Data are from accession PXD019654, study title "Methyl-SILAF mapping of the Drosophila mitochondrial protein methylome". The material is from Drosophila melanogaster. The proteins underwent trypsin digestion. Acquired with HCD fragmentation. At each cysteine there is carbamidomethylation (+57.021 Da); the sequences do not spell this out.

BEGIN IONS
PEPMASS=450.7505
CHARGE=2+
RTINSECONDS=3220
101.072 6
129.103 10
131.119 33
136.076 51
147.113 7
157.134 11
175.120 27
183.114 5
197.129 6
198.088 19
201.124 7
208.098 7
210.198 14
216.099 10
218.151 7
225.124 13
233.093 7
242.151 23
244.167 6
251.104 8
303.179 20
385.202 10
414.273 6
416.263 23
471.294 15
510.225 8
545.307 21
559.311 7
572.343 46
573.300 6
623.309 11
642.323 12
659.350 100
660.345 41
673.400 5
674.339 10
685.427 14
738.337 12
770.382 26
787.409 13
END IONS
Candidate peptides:
* LQNELGAR [99%]
PTMs: none | Theoretical neutral mass: 899.4825 Da | Backbone bonds with an ion: 6 of 7 | Observed mass: 899.486 Da | Stretches of unproven order: G6-A7
Marked peaks: y1 = 175.12 | y3 = 303.18 | y4 = 416.26 | y5 = 545.31 | y6 = 659.35 | y7 = 787.41 | b2 = 242.15 | y6-NH3 = 642.32 | y7-NH3 = 770.38 | y7-H2O^2+ = 385.20 | b2-NH3 = 225.12 | Imm-Q = 101.07